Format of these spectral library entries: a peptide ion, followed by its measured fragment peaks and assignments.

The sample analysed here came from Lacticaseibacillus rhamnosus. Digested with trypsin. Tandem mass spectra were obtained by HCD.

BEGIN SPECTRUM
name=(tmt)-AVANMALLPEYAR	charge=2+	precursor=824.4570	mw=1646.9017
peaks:
122.829 17,
122.834 40,
122.840 15,
151.618 15,
151.653 26,
151.666 15,
175.119 31 (y1),
188.160 16,
190.345 20,
191.915 19,
191.935 31,
228.884 41,
228.899 24,
230.170 43 (tag ion),
250.688 48,
301.207 40 (b1),
341.210 17,
400.276 34 (b2),
487.288 38,
491.343 63,
585.356 16 (b4),
603.337 18,
716.395 15 (b5),
725.476 43,
761.376 41,
767.686 52,
767.781 30,
787.433 25 (b6),
791.944 100,
816.944 16,
900.520 27 (b7),
930.494 15,
1013.602 24 (b8),
1160.716 21,
1248.641 33 (y11),
1325.521 30,
1353.648 19,
1425.759 17,
1489.792 29,
1490.787 65
END SPECTRUM
Confidence: 99%